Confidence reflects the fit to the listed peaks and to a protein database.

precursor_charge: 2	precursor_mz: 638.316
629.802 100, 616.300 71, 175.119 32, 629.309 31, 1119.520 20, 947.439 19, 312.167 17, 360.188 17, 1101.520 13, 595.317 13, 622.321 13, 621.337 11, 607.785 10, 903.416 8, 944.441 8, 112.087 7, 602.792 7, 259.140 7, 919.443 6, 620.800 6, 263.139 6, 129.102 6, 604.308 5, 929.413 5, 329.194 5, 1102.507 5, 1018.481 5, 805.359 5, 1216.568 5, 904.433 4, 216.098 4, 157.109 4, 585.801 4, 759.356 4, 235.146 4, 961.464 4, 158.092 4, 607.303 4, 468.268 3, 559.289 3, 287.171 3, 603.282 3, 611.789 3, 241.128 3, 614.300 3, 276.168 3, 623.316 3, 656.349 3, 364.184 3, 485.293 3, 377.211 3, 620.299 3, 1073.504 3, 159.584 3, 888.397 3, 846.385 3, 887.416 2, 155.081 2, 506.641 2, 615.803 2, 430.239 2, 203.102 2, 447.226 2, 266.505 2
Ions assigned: 175.119: y(1), 329.194: y(3), 430.239: y(4), 805.359: y(8), 904.433: y(9), 961.464: y(10), 1018.481: y(11), 1119.520: y(12), 759.356: b(8), 846.385: b(9), 947.439: b(10), 1101.520: b(12), 157.109: y(1)-H2O, 158.092: y(1)-NH3, 312.167: y(3)-NH3, 887.416: y(9)-NH3, 944.441: y(10)-NH3, 1102.507: y(12)-NH3, 241.128: b(2)-NH3, 929.413: b(10)-H2O, 919.443: a(10), 629.309: p-H2O²⁺, 629.802: p-NH3²⁺, 155.081: int PG, 216.098: int TGG, 112.087: imm R-NH3
Call: RTGGVGGC(pam)STPGR
ID confidence: tentative

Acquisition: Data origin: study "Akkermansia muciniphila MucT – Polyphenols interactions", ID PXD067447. The sample was prepared from Akkermansia muciniphila ATCC BAA-835. Sample details: strain: MucT (ATCC BAA-835); material: cells; medium: basal medium; treatment: vehicle control; time: 21 h. enzyme=trypsin. Precursors were fragmented using HCD; instrument: Orbitrap Exploris 480.